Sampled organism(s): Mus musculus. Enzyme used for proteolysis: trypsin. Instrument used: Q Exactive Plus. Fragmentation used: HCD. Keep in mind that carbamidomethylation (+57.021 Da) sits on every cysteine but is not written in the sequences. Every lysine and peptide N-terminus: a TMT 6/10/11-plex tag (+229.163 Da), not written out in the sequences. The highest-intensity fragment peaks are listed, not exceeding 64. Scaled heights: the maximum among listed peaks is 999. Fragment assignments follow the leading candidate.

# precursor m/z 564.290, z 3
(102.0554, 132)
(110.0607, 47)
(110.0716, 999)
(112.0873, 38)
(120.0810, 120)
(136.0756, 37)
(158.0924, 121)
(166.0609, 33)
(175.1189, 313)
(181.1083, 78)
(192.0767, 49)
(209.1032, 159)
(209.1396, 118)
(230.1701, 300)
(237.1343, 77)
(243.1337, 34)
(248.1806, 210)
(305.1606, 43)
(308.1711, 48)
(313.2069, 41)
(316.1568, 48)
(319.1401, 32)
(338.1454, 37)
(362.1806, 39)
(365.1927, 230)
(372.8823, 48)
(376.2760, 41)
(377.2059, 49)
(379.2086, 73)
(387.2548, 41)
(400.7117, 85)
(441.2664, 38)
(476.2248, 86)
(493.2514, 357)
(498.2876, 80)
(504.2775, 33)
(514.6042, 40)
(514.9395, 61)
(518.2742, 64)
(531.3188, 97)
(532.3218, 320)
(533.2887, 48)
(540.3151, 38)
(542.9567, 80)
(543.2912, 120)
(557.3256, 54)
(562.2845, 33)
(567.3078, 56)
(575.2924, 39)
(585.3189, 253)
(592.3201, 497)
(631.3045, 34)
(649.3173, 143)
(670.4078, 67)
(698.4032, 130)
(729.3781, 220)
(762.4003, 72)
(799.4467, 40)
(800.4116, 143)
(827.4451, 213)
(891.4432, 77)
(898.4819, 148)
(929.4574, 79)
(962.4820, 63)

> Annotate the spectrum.
175.1189 = y1 | 379.2086 = y3 | 493.2514 = y4 | 592.3201 = y5 | 729.3781 = y6 | 365.1927 = y6++ | 800.4116 = y7 | 400.7117 = y7++ | 929.4574 = y8 | 377.2059 = b1 | 562.2845 = b3 | 649.3173 = b4 | 762.4003 = b5 | 891.4432 = b6 | 962.4820 = b7 | 158.0924 = y1-NH3 | 305.1606 = y2-NH3 | 362.1806 = y3-NH3 | 476.2248 = y4-NH3 | 575.2924 = y5-NH3 | 441.2664 = b2-CH4SO | 498.2876 = b3-CH4SO | 585.3189 = b4-CH4SO | 631.3045 = b4-H2O | 698.4032 = b5-CH4SO | 827.4451 = b6-CH4SO | 898.4819 = b7-CH4SO | 542.9567 = precursor-CH4SO+++ | 181.1083 = internal-AH-CO | 209.1032 = internal-AH | 209.1396 = internal-HV-CO | 237.1343 = internal-HV | 243.1337 = internal-LE | 308.1711 = internal-AHV | 319.1401 = internal-NGF | 338.1454 = internal-EAH | 102.0554 = imm(E) | 110.0716 = imm(H) | 112.0873 = imm(R-NH3) | 120.0810 = imm(F) | 230.1701 = tag ion | 543.2912 = precursor-CH4SO+++ 13C

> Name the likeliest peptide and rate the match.
M(+15.99)QGSLEAHVNGFR
How sure: 0.99

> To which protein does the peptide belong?
FACT complex subunit SPT16 (Supt16h, Q920B9), residues 676 to 688; it is shared, with other genes numbering 1.